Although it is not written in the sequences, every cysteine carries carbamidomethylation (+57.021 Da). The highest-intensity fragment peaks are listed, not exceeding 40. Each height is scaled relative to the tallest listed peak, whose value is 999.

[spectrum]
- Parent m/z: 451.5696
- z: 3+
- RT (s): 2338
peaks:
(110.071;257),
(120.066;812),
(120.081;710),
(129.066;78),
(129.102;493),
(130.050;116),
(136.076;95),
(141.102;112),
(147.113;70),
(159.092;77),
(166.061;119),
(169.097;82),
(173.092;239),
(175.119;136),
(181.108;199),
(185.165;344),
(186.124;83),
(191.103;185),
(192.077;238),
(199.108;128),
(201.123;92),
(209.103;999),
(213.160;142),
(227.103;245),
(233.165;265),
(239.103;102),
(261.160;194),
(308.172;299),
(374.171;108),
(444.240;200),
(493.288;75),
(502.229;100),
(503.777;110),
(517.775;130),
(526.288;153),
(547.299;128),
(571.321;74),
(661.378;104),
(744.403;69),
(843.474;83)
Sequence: AHVGKPAPEFQAT
Confidence: 99%
Modified residues: none
Chemical formula: C61H93N17O18
Calculated mass: 1351.6884 Da
Explained intensity: 61%
Bond coverage: 8 of 12
Measured neutral mass: 1351.687 Da
Termini: one end was not made by the enzyme
Order taken from the database: A1-H2, G4-K5, P6-A7, P8-E9
Fragment annotation:
| m/z | ion |
|---|---|
| 110.071 | imm(H) |
| 120.066 | y1 |
| 120.081 | imm(F) |
| 141.102 | int(PA-CO) |
| 169.097 | int(PA) |
| 173.092 | y2-H2O |
| 181.108 | a2 |
| 186.124 | int(GK) |
| 191.103 | y2 |
| 199.108 | int(PE-CO) |
| 209.103 | b2 |
| 227.103 | int(PE) |
| 308.172 | b3 |
| 374.171 | int(PEF) |
| 444.240 | b9^2+ |
| 493.288 | b5 |
| 502.229 | int(PEFQ) |
| 517.775 | b10^2+ |
| 661.378 | b7 |

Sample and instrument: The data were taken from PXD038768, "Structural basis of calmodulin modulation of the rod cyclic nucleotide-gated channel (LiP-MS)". The sample was prepared from Bos taurus. Conditions of this sample: material: rod outer segment membranes. Proteins were cut into peptides with trypsin. Tandem mass spectra were obtained on Orbitrap Exploris 480 by means of HCD fragmentation.